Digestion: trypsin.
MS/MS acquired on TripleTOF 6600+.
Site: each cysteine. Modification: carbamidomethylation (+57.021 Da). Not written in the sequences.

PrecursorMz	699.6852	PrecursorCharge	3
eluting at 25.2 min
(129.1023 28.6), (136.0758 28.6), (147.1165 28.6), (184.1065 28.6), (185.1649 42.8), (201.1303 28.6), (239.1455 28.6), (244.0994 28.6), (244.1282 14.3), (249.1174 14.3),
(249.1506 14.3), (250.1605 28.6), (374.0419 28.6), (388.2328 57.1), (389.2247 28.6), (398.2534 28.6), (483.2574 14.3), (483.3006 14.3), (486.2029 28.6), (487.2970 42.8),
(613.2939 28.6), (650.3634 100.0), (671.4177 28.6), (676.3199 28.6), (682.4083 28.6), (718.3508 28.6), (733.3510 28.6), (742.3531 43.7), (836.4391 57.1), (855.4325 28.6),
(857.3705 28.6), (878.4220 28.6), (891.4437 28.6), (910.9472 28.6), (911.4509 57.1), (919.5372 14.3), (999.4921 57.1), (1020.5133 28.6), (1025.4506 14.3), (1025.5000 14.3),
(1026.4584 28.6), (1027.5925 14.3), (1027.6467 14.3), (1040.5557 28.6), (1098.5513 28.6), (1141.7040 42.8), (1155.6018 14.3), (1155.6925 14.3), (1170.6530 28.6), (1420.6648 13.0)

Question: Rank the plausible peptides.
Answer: YIDHNVLDKYWYVGGVR
Confidence in the match: good

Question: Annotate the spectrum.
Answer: y6 650.3634, y4 388.2328, y7 836.4391, y15(2+) isotope 911.4509, y8 999.4921, b6 742.3531, y5 487.2970, imm Y 136.0758, y10-NH3(2+) 613.2939, b7 855.4325, y15(2+) 910.9472, b9 1098.5513